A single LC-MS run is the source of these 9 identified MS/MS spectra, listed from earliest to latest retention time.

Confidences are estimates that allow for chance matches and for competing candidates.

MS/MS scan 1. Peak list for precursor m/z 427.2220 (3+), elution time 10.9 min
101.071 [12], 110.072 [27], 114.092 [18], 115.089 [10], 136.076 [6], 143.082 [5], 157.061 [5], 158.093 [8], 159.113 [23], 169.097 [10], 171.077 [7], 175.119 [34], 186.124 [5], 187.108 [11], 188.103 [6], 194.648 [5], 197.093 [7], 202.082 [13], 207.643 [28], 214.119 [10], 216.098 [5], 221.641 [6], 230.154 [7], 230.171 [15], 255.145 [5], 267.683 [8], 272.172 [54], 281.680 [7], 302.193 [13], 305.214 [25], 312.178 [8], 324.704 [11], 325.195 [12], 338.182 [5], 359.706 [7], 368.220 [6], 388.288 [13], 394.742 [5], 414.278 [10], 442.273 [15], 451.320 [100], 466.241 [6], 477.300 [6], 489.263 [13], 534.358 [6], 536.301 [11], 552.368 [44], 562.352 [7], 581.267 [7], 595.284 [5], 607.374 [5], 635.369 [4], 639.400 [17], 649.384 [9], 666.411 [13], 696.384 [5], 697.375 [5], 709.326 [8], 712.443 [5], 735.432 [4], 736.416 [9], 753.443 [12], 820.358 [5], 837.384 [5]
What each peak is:
- 175.119: y1
- 338.182: y2
- 466.241: y3
- 595.284: y4
- 709.326: y5
- 837.384: y6
- 442.273: b1
- 221.641: b1^2
- 158.093: y1-NH3
- 820.358: y6-NH3
- 414.278: a1
- 101.071: imm. Q
- 110.072: imm. H
- 136.076: imm. Y
- 305.214: whole tag
Ranked matches: {"[TMTpro]-HQNEQYR selected as M+1": 0.99}
Cleavages seen: 6 of 6
From protein: Peroxisomal membrane protein 11C (PEX11C, Q9LQ73)
Position in protein: 165-171

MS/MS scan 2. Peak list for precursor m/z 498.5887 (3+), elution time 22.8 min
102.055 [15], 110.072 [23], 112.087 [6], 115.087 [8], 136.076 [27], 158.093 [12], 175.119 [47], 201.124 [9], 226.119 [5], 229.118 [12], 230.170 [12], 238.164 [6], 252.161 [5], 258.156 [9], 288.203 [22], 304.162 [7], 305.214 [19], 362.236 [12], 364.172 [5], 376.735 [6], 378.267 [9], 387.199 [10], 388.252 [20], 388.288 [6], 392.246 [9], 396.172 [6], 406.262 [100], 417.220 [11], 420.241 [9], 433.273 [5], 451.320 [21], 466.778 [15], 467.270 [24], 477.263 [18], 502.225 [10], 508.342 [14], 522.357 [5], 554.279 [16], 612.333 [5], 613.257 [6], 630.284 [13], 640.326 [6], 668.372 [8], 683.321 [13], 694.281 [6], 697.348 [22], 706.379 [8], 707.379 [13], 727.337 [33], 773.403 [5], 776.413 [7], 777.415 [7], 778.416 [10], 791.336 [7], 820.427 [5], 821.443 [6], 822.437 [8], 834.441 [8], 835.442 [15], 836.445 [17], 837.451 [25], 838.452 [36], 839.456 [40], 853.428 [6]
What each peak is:
- 175.119: y1
- 417.220: y3
- 554.279: y4
- 683.321: y5
- 853.428: y7
- 420.241: b1
- 477.263: b2
- 640.326: b3
- 697.348: b4
- 158.093: y1-NH3
- 392.246: a1
- 612.333: a3
- 102.055: imm. E
- 110.072: imm. H
- 112.087: imm. R-NH3
- 136.076: imm. Y
- 305.214: whole tag
Ranked matches: {"[TMTpro]-DGYGIEHQNR selected as M+1": 0.90}
Cleavages seen: 8 of 9

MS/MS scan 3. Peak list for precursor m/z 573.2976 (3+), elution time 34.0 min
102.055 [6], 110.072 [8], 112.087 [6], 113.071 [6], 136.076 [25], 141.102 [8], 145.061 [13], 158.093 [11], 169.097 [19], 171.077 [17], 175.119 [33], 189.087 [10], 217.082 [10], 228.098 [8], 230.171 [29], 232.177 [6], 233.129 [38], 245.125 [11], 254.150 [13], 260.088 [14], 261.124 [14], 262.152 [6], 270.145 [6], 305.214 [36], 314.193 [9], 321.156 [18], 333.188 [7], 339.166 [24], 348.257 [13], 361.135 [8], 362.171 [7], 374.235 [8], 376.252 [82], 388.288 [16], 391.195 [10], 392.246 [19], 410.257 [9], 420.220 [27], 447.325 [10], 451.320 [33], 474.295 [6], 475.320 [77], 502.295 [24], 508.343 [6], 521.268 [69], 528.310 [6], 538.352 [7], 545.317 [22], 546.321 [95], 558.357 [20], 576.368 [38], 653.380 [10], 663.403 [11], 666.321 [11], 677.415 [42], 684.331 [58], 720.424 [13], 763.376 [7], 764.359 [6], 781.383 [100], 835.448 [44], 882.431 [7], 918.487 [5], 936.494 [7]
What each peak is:
- 175.119: y1
- 262.152: y2
- 333.188: y3
- 420.220: y4
- 521.268: y5
- 684.331: y6
- 781.383: y7
- 391.195: y7^2
- 882.431: y8
- 376.252: b1
- 475.320: b2
- 576.368: b3
- 663.403: b4
- 720.424: b5
- 835.448: b6
- 936.494: b7
- 158.093: y1-NH3
- 245.125: y2-NH3
- 666.321: y6-H2O
- 763.376: y7-H2O
- 764.359: y7-NH3
- 558.357: b3-H2O
- 918.487: b7-H2O
- 348.257: a1
- 447.325: a2
- 145.061: int SG
- 171.077: int TS-H2O
- 189.087: int TS
- 217.082: int DT
- 233.129: int PY-CO
- 260.088: int SGD
- 261.124: int PY
- 361.135: int TSGD
- 362.171: int TPY
- 112.087: imm. R-NH3
- 136.076: imm. Y
- 305.214: whole tag
Ranked matches: {"[TMTpro]-AVTSGDTPYTSASR selected as M+1": 0.99}
Cleavages seen: 13 of 13

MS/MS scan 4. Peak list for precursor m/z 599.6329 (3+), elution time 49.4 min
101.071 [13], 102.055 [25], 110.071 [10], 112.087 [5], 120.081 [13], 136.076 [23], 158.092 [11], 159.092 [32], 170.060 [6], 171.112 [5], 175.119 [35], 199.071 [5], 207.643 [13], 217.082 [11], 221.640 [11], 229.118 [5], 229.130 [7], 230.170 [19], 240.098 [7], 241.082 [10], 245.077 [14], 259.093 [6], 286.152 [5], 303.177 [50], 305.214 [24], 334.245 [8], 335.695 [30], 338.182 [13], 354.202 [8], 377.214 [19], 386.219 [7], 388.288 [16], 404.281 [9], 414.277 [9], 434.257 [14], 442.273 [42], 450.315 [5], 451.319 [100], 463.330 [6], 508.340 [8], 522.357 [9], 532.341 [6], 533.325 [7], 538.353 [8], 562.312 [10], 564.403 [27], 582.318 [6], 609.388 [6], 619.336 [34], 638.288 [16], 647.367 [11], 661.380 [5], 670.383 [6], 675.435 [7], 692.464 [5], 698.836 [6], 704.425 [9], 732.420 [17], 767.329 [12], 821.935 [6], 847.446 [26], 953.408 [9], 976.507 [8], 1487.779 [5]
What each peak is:
- 175.119: y1
- 303.177: y2
- 638.288: y5
- 767.329: y6
- 953.408: y7
- 442.273: b1
- 221.640: b1^2
- 670.383: b3
- 335.695: b3^2
- 386.219: b4^2
- 158.092: y1-NH3
- 286.152: y2-NH3
- 377.214: b4-H2O^2
- 414.277: a1
- 101.071: imm. Q
- 102.055: imm. E
- 110.071: imm. H
- 112.087: imm. R-NH3
- 136.076: imm. Y
- 159.092: imm. W
- 305.214: whole tag
Ranked matches: {"[TMTpro]-HIDTAWEYGDQR selected as M+2": 0.99}
Cleavages seen: 8 of 11

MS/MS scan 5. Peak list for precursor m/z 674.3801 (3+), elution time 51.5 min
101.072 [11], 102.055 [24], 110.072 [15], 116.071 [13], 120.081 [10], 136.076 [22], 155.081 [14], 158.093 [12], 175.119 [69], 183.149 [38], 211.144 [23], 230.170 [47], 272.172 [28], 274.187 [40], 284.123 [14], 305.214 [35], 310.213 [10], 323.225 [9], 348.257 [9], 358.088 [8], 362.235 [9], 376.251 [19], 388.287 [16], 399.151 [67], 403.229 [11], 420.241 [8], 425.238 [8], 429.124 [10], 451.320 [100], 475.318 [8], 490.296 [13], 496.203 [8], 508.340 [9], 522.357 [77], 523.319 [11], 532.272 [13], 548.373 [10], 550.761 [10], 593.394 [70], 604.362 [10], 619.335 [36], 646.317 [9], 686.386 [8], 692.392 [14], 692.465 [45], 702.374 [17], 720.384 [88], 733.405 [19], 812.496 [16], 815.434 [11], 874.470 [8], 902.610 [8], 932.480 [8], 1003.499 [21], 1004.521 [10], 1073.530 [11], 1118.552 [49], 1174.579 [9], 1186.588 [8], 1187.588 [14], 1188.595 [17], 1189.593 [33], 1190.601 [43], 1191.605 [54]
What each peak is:
- 451.320: y1
- 522.357: y2
- 593.394: y3
- 692.465: y4
- 902.610: y6
- 362.235: b1
- 490.296: b2
- 619.335: b3
- 720.384: b4
- 874.470: b6
- 1003.499: b7
- 692.392: y11-H2O^2
- 702.374: b4-H2O
- 284.123: int PGE
- 310.213: int PIV
- 399.151: int PGED
- 425.238: int DPIV
- 496.203: int PGEDP
- 101.072: imm. Q
- 102.055: imm. E
- 305.214: whole tag
Ranked matches: {"[TMTpro]-GQETPGEDPIVAAK[TMTpro] selected as M+1": 0.99}
Cleavages seen: 11 of 13

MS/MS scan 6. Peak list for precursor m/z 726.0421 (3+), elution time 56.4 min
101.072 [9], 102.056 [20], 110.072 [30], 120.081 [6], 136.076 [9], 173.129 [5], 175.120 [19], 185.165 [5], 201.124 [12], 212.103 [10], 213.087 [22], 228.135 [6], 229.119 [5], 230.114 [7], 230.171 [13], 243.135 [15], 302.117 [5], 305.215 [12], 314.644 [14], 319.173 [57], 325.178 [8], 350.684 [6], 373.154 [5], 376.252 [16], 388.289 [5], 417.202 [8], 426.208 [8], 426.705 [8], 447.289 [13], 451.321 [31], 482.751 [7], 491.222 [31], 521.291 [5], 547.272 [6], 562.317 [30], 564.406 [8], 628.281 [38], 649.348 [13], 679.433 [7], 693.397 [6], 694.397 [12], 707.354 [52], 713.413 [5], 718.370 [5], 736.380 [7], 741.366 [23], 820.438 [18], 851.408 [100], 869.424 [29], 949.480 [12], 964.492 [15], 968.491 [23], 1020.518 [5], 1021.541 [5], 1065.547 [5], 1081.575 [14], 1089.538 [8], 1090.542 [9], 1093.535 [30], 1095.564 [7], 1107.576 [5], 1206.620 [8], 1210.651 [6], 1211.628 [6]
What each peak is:
- 175.120: y1
- 319.173: y3
- 491.222: y5
- 628.281: y6
- 314.644: y6^2
- 741.366: y7
- 869.424: y8
- 968.491: y9
- 1081.575: y10
- 376.252: b1
- 447.289: b2
- 562.317: b3
- 649.348: b4
- 736.380: b5
- 851.408: b6
- 964.492: b7
- 1093.535: b8
- 1206.620: b9
- 426.208: y8-H2O^2
- 426.705: y8-NH3^2
- 718.370: b5-H2O
- 1065.547: a8
- 201.124: int DL-CO
- 228.135: int VQ
- 229.119: int DL
- 243.135: int LE
- 101.072: imm. Q
- 102.056: imm. E
- 110.072: imm. H
- 305.215: whole tag
Ranked matches: {"[TMTpro]-AADSSDLELVQLHGN[Deamidated]GSR selected as M+2": 0.90}
Cleavages seen: 15 of 17

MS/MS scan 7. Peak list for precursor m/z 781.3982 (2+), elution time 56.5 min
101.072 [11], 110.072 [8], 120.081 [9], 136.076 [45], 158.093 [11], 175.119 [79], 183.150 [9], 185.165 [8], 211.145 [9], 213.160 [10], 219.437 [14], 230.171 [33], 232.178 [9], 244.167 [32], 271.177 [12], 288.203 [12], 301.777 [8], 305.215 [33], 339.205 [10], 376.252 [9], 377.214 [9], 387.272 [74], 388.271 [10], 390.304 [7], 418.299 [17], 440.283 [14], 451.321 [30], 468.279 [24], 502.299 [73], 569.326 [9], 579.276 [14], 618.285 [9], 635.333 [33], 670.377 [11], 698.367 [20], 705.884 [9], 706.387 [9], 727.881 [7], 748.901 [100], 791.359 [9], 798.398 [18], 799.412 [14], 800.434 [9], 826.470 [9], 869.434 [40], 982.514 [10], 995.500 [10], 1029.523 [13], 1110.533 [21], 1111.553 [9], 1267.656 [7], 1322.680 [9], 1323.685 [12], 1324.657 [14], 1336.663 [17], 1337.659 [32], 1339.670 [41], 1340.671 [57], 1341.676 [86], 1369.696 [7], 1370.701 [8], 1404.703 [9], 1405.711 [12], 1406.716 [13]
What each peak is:
- 175.119: y1
- 288.203: y2
- 387.272: y3
- 502.299: y4
- 468.279: b1
- 569.326: b2
- 698.367: b3
- 158.093: y1-NH3
- 271.177: y2-NH3
- 1029.523: y9-CH4SO
- 995.500: b6-CH4SO
- 1110.533: b7-CH4SO
- 1322.680: b9-CH4SO
- 440.283: a1
- 670.377: a3
- 748.901: precursor-CH4SO^2
- 136.076: imm. Y
- 305.215: whole tag
- 1323.685: b9-CH4SO M+1
Ranked matches: {"[TMTpro]-YTEM[Oxidation]VDDVIR selected as M+1": 0.99}
Cleavages seen: 7 of 9
From protein: Vacuolar-sorting protein BRO1 (BRO1, F4HXZ1)
Position in protein: 381-390

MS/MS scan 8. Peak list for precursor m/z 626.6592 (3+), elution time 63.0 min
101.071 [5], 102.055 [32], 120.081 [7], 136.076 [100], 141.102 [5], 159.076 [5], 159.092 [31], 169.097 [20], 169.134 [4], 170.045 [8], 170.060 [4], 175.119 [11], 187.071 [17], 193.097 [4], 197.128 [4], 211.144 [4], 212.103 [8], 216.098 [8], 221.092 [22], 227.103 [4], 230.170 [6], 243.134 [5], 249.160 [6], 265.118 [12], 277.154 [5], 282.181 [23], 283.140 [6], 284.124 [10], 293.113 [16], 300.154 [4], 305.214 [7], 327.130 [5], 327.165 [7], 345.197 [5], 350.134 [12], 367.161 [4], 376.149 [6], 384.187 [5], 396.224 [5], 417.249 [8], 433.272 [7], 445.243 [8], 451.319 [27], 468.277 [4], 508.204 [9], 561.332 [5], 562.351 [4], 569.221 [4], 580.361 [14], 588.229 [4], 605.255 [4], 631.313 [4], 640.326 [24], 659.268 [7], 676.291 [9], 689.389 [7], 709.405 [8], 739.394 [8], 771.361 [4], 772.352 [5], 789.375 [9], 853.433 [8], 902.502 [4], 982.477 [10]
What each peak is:
- 451.319: y1
- 580.361: y2
- 709.405: y3
- 468.277: b1
- 640.326: b3
- 739.394: b4
- 853.433: b5
- 982.477: b6
- 562.351: y2-H2O
- 102.055: imm. E
- 136.076: imm. Y
- 159.092: imm. W
- 305.214: whole tag
Ranked matches: {"[TMTpro]-YGDVNEWEEK[TMTpro] selected as M+1": 0.99}
Cleavages seen: 8 of 9

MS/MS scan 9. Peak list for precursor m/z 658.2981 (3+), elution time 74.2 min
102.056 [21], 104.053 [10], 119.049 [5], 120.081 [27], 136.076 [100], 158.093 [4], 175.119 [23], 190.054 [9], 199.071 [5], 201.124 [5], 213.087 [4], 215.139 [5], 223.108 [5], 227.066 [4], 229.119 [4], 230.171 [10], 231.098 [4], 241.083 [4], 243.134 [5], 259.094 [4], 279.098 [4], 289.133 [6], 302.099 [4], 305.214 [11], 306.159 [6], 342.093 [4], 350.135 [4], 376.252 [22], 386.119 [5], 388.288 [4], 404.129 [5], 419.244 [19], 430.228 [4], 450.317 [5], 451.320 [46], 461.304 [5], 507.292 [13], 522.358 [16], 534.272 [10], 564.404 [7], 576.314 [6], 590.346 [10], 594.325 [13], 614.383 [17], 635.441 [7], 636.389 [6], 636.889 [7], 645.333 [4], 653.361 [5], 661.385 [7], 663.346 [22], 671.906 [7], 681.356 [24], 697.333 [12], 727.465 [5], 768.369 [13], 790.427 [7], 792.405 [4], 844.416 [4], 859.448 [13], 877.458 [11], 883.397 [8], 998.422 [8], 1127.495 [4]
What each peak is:
- 175.119: y1
- 306.159: y2
- 419.244: y3
- 534.272: y4
- 697.333: y5
- 768.369: y6
- 883.397: y7
- 998.422: y8
- 376.252: b1
- 507.292: b2
- 594.325: b3
- 681.356: b4
- 844.416: b5
- 158.093: y1-NH3
- 289.133: y2-NH3
- 576.314: b3-H2O
- 663.346: b4-H2O
- 653.361: a4
- 201.124: int DI-CO
- 229.119: int DI
- 279.098: int YD
- 302.099: int DDA
- 350.135: int DAY
- 102.056: imm. E
- 104.053: imm. M
- 136.076: imm. Y
- 305.214: whole tag
Ranked matches: {"[TMTpro]-AMSSYEDDAYDIMR selected as M+2": 0.99}
Cleavages seen: 13 of 13
From protein: Dolichyl-diphosphooligosaccharide--protein glycosyltransferase subunit STT3B (STT3B, Q9FX21)
Position in protein: 595-608

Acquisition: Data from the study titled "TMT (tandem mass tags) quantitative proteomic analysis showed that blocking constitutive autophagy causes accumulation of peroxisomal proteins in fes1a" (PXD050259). The sample is from Arabidopsis thaliana. Sample conditions: material: seedlings; medium: MS solid medium. The peptides come from proteins digested with trypsin. Instrument and fragmentation method: Q Exactive HF, HCD.